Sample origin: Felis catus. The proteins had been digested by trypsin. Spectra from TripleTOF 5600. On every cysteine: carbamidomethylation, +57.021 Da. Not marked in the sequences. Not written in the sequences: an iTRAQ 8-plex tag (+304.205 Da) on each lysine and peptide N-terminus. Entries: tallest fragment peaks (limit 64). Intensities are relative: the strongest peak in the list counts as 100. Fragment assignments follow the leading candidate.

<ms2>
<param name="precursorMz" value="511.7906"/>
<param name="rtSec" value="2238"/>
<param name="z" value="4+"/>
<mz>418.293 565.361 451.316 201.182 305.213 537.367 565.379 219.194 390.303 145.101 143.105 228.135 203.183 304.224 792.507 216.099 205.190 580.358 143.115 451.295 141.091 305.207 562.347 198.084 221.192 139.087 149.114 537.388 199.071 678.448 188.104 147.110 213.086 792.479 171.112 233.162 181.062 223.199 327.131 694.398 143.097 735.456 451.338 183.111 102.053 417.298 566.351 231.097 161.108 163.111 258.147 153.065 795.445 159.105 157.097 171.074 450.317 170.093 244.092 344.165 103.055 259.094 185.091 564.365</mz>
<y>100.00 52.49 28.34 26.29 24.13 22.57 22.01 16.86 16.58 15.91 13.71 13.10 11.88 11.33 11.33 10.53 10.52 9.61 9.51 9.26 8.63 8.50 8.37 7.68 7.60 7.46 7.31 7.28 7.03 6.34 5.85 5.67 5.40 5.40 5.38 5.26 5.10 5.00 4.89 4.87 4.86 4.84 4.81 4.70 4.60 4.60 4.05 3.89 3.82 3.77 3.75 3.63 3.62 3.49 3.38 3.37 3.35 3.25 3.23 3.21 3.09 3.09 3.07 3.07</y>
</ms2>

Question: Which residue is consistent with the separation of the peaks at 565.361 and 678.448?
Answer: Subtraction gives 113.087, which matches the residue mass of leucine or isoleucine (L/I) (113.084).

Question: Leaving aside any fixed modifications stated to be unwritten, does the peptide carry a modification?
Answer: No modifications to list.

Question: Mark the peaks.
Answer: 102.053 = E immonium, 228.135 = IGG internal, 305.213 = cleaved tag, 390.303 = a1, 418.293 = b1, 451.316 = y1, 537.367 = a2, 562.347 = y2-H2O, 565.361 = b2, 580.358 = y2, 678.448 = b3, 694.398 = y3, 735.456 = b4, 792.479 = b5, 795.445 = y4

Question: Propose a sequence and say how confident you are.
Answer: {"LFIGGLNTETNEK": 0.99}

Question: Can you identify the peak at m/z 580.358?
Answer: At m/z 580.358: y2, corresponding to the last 2 residues (EK), charge 1+.

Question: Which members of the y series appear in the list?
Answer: y1, y2, y3 and y4.

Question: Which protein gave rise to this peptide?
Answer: RRM domain-containing protein (A0ABI7WIZ7), residues 141 to 153 (not unique: other genes encoding it, 2).